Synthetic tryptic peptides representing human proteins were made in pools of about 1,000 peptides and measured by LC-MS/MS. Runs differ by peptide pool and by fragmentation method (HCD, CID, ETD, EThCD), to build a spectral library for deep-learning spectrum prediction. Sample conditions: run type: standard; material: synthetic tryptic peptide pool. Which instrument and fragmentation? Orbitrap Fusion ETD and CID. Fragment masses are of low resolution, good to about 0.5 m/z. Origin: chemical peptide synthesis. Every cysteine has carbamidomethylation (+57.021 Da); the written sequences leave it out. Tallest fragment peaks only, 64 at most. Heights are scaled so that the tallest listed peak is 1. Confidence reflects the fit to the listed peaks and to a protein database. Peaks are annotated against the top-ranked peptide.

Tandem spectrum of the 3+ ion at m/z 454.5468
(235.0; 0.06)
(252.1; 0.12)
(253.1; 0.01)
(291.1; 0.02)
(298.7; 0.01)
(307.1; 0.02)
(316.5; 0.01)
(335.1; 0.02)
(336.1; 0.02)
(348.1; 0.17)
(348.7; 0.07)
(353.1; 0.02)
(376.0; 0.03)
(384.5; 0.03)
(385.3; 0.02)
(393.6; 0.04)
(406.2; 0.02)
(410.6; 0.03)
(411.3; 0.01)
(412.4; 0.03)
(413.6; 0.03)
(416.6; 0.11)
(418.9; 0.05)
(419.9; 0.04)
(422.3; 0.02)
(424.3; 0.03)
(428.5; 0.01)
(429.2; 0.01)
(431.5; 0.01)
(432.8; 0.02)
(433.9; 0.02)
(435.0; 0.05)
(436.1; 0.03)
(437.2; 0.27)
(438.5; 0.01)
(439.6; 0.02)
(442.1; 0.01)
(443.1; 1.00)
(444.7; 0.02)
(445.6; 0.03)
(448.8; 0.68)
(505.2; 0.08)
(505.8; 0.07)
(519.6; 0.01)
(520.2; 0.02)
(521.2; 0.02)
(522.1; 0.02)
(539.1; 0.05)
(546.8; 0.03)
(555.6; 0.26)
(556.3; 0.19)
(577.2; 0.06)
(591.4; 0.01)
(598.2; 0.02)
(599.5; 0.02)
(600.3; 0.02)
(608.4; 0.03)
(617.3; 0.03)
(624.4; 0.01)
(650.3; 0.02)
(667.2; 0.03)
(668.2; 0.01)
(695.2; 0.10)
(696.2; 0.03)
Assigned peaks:
307.1 → y2 +CK
598.2 → y4 +YQ
695.2 → y5 +P
348.1 → y5^2
505.2 → y8^2 +GEK
555.6 → y9^2 +T
416.6 → y10^3 +H
252.1 → b2 +NH
353.1 → b3 +T
539.1 → b5 +GE
667.2 → b6 +K
235.0 → b2-NH3
448.8 → p-H2O^3
668.2 → b6 13C
696.2 → y5 13C
Proposed peptide: NHTGEKPYQCK, confident
Modifications: only the fixed ones
Share of listed intensity explained: 41%
Backbone bonds with an ion: 7 of 10
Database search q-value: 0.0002
Stretches of unproven order: G4-E5, Y8-Q9, C10-K11